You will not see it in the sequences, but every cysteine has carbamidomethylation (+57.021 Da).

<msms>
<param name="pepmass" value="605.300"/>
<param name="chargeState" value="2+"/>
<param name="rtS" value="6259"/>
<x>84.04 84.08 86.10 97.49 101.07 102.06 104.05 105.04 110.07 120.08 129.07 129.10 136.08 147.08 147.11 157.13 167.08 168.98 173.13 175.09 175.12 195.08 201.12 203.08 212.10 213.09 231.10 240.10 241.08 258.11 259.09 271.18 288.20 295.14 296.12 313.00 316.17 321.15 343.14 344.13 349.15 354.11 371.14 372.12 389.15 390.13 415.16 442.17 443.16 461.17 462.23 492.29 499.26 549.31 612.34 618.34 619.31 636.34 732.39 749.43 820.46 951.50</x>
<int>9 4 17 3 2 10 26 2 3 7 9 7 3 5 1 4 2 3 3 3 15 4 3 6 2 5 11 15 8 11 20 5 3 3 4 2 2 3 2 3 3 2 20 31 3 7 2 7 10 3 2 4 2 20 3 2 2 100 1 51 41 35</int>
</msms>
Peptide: EQ[Deamidated]MAISGGFIR
How sure: probable, 95%
Modifications: deamidation on Q2; Chemical formula: C52H84N14O17S; Intensity explained: 76%; Order taken from the database: E1-Q2, G8-F9
Matched peaks: [(175.12, "y1 +R"), (288.20, "y2 +I"), (492.29, "y4 +GF"), (549.31, "y5 +G"), (636.34, "y6 +S"), (749.43, "y7 +I"), (820.46, "y8 +A"), (951.50, "y9 +M"), (259.09, "b2 +EQ[Deamidated]"), (390.13, "b3 +M"), (461.17, "b4 +A"), (271.18, "y2-NH3"), (618.34, "y6-H2O"), (619.31, "y6-NH3"), (732.39, "y7-NH3"), (241.08, "b2-H2O"), (372.12, "b3-H2O"), (443.16, "b4-H2O"), (102.06, "a1"), (231.10, "a2"), (173.13, "internal-IS-CO"), (175.09, "internal-MA-CO"), (201.12, "internal-IS"), (203.08, "internal-MA"), (316.17, "internal-MAI"), (349.15, "internal-SGGF"), (84.04, "immonium E-H2O"), (86.10, "immonium L/I"), (104.05, "immonium M"), (120.08, "immonium F")]

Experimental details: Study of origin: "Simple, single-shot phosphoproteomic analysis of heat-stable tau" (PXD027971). Species listed for the study: Macaca mulatta and Rattus norvegicus. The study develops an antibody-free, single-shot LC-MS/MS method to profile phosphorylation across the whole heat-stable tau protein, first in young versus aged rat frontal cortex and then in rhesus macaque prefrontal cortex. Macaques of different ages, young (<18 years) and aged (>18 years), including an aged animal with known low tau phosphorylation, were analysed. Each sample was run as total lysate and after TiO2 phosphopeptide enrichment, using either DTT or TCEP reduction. Sample details: material: dorsolateral prefrontal cortex; time: 28.6 years of age; age group: aged; extract: heat-stable fraction, total lysate (unenriched). Digestion enzyme: trypsin. Measured on Q Exactive.